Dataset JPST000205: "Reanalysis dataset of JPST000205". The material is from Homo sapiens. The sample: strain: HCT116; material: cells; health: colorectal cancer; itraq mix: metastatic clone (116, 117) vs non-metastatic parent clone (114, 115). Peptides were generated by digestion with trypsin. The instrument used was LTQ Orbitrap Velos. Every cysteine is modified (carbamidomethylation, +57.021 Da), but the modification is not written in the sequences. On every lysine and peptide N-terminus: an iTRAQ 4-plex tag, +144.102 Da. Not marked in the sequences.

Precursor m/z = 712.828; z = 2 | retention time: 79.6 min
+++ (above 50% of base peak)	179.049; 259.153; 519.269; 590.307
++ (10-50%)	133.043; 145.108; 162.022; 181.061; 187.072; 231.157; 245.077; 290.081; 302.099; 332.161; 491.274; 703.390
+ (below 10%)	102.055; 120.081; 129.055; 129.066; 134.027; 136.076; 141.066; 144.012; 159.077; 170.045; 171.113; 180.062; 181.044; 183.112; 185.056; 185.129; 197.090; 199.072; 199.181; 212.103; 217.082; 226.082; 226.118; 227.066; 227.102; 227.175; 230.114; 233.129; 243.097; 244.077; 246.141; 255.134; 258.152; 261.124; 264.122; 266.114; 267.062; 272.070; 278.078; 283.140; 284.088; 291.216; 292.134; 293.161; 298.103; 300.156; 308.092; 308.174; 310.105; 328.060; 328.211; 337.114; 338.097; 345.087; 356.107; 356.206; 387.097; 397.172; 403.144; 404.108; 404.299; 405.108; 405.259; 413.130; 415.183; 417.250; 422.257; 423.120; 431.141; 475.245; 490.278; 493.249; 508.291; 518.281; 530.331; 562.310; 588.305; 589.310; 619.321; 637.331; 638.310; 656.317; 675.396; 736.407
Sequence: NPYALLGEDEC (confidence 0.99)
Formula: C58[13C]3H93N14[15N]O22S
Calculated monoisotopic mass: 1423.6411 Da
Explained intensity: 75%
Bond coverage: 8 of 10
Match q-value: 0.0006
Taxon: Homo sapiens
Neutral mass: 1423.641 Da
Order taken from the database: L6-E8
Peaks accounted for: 102.055 Imm-E, 133.043 Imm-C(cam), 136.076 Imm-Y, 159.077 internal GE-28, 171.113 internal LG, 179.049 y1, 185.129 internal AL, 187.072 internal GE, 199.181 internal LL-28, 217.082 internal ED-28, 227.066 internal ED-18, 227.175 internal LL, 231.157 a1, 233.129 internal PY-28, 245.077 internal ED, 259.153 b1, 261.124 internal PY, 284.088 internal GED-18, 290.081 y2-18, 300.156 internal LGE, 302.099 internal GED, 308.092 y2, 328.211 a2, 332.161 internal PYA, 356.206 b2, 405.108 y3-18, 415.183 internal LGED, 423.120 y3, 431.141 internal GEDE, 491.274 a3, 519.269 b3, 562.310 a4, 590.307 b4, 675.396 a5, 703.390 b5